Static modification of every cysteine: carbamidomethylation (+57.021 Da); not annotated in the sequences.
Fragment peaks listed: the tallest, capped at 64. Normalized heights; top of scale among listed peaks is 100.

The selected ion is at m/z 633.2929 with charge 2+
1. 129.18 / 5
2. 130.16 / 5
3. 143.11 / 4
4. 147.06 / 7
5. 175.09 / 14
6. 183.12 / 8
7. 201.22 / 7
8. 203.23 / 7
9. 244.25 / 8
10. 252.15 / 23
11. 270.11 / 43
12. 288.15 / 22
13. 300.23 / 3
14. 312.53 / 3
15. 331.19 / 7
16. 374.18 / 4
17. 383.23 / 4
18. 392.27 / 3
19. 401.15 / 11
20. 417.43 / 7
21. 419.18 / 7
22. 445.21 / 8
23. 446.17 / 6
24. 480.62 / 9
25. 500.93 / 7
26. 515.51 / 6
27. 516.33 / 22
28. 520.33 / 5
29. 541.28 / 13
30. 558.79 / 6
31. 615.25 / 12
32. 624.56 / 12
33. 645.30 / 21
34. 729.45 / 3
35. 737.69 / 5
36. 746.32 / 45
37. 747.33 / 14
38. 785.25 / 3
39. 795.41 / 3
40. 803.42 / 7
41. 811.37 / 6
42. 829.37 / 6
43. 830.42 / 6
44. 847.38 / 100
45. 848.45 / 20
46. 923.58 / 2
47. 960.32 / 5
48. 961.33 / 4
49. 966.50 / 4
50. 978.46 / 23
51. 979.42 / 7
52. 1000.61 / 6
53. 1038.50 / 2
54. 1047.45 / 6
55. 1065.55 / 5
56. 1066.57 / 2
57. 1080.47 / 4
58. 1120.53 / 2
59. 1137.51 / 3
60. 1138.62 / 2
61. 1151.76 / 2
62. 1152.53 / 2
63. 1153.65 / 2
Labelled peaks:
y1 175.09
y3 331.19
y4 445.21
y5 516.33
y6 645.30
y7 746.32
y8 847.38
y9 978.46
y10 1065.55
y11 1152.53
b2 201.22
b3 288.15
b4 419.18
b5 520.33
y8-H2O 829.37
y9-H2O++ 480.62
y10-H2O 1047.45
b2-H2O 183.12
b3-H2O 270.11
b4-H2O 401.15
b8-H2O 803.42
precursor-H2O++ 624.56
y7 iso1 747.33
y8 iso1 848.45
y9 iso1 979.42
y10 iso1 1066.57
Candidates, best first:
1) (+42.01)-ASSMTTEANGVR, probability 99%
Calculated mass: 1264.5718 Da | Error: -0.4 ppm | Bond coverage: 10 of 11 | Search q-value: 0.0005 | Protein match: Si:dkey-7j14.6 (si:dkey-7j14.6, E7FD05) | Position in protein: 2-13 | Residues the ladder does not order: G10-V11

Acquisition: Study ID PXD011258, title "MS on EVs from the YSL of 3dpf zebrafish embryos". The sample was obtained from Danio rerio. The sample: material: extracellular vesicles. Protein digestion was performed with trypsin. Spectra were recorded on LTQ Orbitrap using HCD fragmentation. Fragment m/z values are accurate only to about 0.5.